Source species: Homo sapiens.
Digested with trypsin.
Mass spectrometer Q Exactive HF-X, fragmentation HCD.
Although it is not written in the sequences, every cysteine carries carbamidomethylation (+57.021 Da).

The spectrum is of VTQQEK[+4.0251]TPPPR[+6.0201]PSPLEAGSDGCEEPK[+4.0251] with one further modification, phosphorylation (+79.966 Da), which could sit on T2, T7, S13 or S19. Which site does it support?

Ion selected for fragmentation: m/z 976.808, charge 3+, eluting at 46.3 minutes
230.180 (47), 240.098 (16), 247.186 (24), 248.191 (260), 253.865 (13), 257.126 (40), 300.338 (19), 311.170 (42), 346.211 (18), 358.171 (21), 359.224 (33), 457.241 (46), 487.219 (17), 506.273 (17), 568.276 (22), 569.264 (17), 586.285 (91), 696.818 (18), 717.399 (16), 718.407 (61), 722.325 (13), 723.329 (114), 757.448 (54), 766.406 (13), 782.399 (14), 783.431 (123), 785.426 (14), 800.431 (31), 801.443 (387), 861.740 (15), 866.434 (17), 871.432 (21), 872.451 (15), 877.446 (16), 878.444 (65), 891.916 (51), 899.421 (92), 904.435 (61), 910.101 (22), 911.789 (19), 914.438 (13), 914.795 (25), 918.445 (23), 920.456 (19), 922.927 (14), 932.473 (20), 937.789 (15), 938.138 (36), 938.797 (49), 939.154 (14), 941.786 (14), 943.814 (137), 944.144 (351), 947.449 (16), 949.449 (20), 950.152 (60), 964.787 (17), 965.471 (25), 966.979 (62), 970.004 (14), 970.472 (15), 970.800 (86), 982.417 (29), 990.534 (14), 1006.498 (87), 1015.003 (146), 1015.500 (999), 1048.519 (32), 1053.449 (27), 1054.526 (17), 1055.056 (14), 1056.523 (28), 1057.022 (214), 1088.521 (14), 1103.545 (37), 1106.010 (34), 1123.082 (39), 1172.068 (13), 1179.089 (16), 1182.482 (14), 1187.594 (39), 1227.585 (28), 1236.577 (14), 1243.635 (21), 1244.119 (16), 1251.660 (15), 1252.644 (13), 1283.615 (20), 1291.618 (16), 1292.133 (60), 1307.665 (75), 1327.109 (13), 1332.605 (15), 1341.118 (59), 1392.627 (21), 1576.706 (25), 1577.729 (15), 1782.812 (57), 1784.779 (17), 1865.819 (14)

The modification is assigned to T7: VTQQEK[+4.0251]T[+79.9663]PPPR[+6.0201]PSPLEAGSDGCEEPK[+4.0251]. The observation of b4 at 457.241, b5 at 586.285 and b6 at 718.407 is consistent with T7 and inconsistent with T2. The signal assigned to b7 at 899.421, y18(2+) at 966.979 and y19(2+) at 1015.500 is compatible with T7 and not with S13. The assignment to T7 agrees with b7 at 899.421, y18(2+) at 966.979 and y19(2+) at 1015.500, while the assignment to S19 does not.

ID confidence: secure, 99%
Fragment assignments: 248.191: y2; 506.273: y4; 723.329: y6; 982.417: y9; 1053.449: y10; 1182.482: y11; 1392.627: y13; 696.818: y13(2+); 1576.706: y15; 918.445: y17(2+); 966.979: y18(2+); 1015.500: y19(2+); 1106.010: y20(2+); 1172.068: y21(2+); 1236.577: y22(2+); 910.101: y24(3+); 457.241: b4; 586.285: b5; 718.407: b6; 899.421: b7; 1103.545: b20(2+); 1341.118: b24(2+); 230.180: y2-H2O; 359.224: y3-H2O; 1006.498: y19-H2O(2+); 1057.022: y20-H3PO4(2+); 1123.082: y21-H3PO4(2+); 1187.594: y22-H3PO4(2+); 1291.618: y23-H2O(2+); 311.170: b3-H2O; 568.276: b5-H2O; 569.264: b5-NH3; 801.443: b7-H3PO4; 1292.133: b24-H3PO4(2+); 1332.605: b24-NH3(2+); 944.144: precursor-H3PO4(3+); 970.800: precursor-H2O(3+); 257.126: internal QQ; 358.171: internal TQQ; 487.219: internal TQQE